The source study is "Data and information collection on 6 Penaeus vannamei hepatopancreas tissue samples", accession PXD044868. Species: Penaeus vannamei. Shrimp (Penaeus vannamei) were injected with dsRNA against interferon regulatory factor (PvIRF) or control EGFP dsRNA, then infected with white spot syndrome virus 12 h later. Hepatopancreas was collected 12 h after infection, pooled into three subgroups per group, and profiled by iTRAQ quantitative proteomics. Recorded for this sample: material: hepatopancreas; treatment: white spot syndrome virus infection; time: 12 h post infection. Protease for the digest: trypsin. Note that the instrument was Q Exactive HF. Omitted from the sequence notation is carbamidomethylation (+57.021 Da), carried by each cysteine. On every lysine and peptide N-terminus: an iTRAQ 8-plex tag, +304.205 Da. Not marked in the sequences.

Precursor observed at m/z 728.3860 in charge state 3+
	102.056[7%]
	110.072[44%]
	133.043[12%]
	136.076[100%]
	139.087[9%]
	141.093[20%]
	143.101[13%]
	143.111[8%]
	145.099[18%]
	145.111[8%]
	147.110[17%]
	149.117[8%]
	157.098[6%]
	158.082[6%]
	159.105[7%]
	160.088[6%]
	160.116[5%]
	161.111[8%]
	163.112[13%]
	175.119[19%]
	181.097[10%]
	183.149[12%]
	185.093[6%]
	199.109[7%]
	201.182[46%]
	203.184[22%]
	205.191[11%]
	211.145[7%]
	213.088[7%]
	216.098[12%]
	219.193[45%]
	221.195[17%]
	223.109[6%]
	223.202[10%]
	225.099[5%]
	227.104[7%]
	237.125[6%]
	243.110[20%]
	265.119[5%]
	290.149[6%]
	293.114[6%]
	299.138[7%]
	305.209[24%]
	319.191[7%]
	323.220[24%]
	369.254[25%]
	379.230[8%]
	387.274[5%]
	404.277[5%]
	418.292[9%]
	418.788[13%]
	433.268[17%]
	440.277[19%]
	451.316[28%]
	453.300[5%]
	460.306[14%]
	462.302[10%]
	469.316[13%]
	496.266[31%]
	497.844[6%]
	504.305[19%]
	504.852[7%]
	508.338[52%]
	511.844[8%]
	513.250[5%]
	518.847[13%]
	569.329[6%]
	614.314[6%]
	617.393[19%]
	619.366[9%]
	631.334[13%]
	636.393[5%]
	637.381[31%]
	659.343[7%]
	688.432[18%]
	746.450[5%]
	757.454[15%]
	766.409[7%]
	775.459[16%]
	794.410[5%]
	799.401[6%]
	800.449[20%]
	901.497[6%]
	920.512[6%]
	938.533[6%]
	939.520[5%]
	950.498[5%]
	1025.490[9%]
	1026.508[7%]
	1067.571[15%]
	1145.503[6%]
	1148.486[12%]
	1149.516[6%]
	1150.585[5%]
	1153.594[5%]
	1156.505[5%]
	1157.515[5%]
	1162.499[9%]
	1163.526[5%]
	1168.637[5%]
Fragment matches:
451.316 → y1
508.338 → y2
637.381 → y3
319.191 → y3++
800.449 → y4
901.497 → y5
433.268 → b1
504.305 → b2
617.393 → b3
688.432 → b4
775.459 → b5
938.533 → b6
1067.571 → b7
1168.637 → b8
619.366 → y3-H2O
614.314 → y8-H2O++
757.454 → b5-H2O
920.512 → b6-H2O
1150.585 → b8-H2O
102.056 → imm(E)
136.076 → imm(Y)
Suggested sequence: QALASYETNTYEGK - confident, 99%
Mods: only the fixed ones
Formula: C82[13C]14H151N23[15N]2O32
Calculated monoisotopic mass: 2182.1367 Da
Error: -0.3 ppm
Intensity explained: 32%
Bonds covered: 13 of 13
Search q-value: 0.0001
Termini: one end was not made by the enzyme
Order taken from the database: none